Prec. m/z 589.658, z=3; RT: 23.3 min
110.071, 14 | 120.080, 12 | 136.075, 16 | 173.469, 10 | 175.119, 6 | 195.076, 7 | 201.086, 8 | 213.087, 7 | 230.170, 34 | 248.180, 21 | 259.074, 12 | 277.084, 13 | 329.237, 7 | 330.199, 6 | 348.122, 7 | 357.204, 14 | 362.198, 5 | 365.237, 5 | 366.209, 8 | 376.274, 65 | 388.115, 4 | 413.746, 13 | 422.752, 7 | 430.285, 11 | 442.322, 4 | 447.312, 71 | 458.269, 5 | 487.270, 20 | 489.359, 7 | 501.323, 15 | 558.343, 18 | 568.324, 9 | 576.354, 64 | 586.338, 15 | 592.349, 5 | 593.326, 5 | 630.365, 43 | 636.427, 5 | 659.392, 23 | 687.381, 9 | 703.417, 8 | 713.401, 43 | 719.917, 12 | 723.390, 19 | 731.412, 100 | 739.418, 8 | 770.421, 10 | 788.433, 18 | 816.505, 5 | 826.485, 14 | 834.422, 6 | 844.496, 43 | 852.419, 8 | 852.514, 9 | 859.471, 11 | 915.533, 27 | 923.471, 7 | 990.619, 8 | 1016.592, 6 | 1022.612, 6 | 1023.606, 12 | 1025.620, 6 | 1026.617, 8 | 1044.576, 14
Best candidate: [TMT6plex]-SIAETLAEM[Oxidation]EAK[TMT6plex] [secure, 99%]
PTMs: a TMT 6/10/11-plex tag on the N-terminus, oxidation on M9 and a TMT 6/10/11-plex tag on K12
Share of listed intensity explained: 69%
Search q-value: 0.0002
Source protein: Isocitrate lyase (CTHT_0010800, G0S0P9)
Location: 300-311
Neutral mass: 1765.952 Da
Order not shown by the fragments: S1-I2
Assigned peaks: {"376.27": "y1", "447.31": "y2", "576.35": "y3", "723.39": "y4", "362.20": "y4^2+", "923.47": "y6", "430.29": "b2", "501.32": "b3", "630.37": "b4", "731.41": "b5", "844.50": "b6", "915.53": "b7", "1044.58": "b8", "558.34": "y3-H2O", "659.39": "y4-CH4SO", "330.20": "y4-CH4SO^2+", "788.43": "y5-CH4SO", "834.42": "y5-H2O", "859.47": "y6-CH4SO", "713.40": "b5-H2O", "826.49": "b6-H2O", "703.42": "a5", "816.51": "a6", "568.32": "prec-CH4SO^3+", "201.09": "int. AE", "259.07": "int. EM[Oxidation]-H2O", "277.08": "int. EM[Oxidation]", "348.12": "int. AEM[Oxidation]", "230.17": "whole tag"}

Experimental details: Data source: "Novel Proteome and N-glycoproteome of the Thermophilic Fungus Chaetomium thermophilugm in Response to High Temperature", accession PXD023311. Species: Thermochaetoides thermophila. Experimental condition: strain: CGMCC 3.17990; material: mycelium; medium: CCM medium; time: 3 days growth; temperature: 30, 50 and 55 °C mixed in one TMT set; fraction: 14. Proteins were digested with trypsin. Note that the data were acquired on Q Exactive Plus with HCD fragmentation.